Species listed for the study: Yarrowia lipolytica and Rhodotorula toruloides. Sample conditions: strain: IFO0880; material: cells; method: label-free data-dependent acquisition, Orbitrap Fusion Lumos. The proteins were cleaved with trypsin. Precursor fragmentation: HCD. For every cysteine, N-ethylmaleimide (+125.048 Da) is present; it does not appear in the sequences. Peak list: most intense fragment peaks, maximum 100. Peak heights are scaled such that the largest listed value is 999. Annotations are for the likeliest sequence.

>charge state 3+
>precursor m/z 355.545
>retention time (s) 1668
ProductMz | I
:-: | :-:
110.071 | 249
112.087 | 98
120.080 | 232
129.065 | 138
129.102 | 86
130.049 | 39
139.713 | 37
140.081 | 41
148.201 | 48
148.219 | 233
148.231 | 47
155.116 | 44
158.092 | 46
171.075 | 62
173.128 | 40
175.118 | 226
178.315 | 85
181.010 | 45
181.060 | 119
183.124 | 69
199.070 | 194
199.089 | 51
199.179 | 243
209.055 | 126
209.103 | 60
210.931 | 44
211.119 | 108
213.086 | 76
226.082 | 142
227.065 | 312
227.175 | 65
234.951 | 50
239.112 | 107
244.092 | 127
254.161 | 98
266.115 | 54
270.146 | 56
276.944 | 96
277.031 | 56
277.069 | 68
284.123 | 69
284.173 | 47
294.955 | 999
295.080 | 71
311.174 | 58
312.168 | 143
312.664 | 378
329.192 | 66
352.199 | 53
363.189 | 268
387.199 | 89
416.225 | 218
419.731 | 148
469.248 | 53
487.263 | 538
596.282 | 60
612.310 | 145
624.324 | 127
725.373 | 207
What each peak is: [(110.071, "immonium H"), (112.087, "immonium R-NH3"), (158.092, "y1-NH3"), (175.118, "y1"), (199.179, "a2"), (227.175, "b2"), (312.168, "y3-NH3"), (312.664, "y6++"), (329.192, "y3"), (352.199, "internal ITH"), (363.189, "y7++"), (416.225, "y4"), (419.731, "y8++"), (469.248, "y5-H2O"), (487.263, "y5"), (624.324, "y6"), (725.373, "y7")]
Suggested sequence: ILITHASPGR - 99%
Chemical formula: C47H81N15O13
Bonds covered: 7 of 9
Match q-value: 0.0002
Order not shown by the fragments: P8-G9